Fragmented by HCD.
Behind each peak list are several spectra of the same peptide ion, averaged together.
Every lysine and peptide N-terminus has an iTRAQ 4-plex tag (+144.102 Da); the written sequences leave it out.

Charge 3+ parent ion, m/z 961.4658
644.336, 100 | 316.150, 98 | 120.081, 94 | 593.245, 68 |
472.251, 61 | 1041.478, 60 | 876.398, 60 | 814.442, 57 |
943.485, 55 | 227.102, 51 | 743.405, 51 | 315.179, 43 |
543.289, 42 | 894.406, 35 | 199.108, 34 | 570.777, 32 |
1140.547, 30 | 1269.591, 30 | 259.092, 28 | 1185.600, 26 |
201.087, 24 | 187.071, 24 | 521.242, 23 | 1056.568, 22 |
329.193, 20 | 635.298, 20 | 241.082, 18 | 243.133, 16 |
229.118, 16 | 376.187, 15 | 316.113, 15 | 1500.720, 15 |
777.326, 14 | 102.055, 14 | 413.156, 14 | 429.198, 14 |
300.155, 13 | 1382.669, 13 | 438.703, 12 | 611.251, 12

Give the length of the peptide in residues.
25 residues.

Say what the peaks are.
316.150 y3, 472.251 y4, 543.289 y5, 644.336 y6, 743.405 y7, 814.442 y8, 943.485 y9, 1056.568 y10, 1185.600 y11, 1500.720 y14, 413.156 b2, 611.251 b4, 894.406 b7, 1041.478 b8, 1140.547 b9, 1269.591 b10, 1382.669 b11, 201.087 y2-H2O, 315.179 b2-H3PO4, 593.245 b4-H2O, 777.326 b6-H2O, 876.398 b7-H2O, 187.071 GE internal, 199.108 PT internal, 227.102 PE internal, 229.118 VE internal, 241.082 EE-H2O internal, 243.133 EL internal, 259.092 EE internal, 300.155 ELG internal, 316.113 GEE internal, 329.193 TAR internal, 376.187 FVE internal, 429.198 ELGE internal, 102.055 imm. E, 120.081 imm. F

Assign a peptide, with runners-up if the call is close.
TS(ph)PTPSVFVELGEEELEAVTARPEA
Confidence in the match: 90%
Also possible: T(ph)SPTPSVFVELGEEELEAVTARPEA - 5%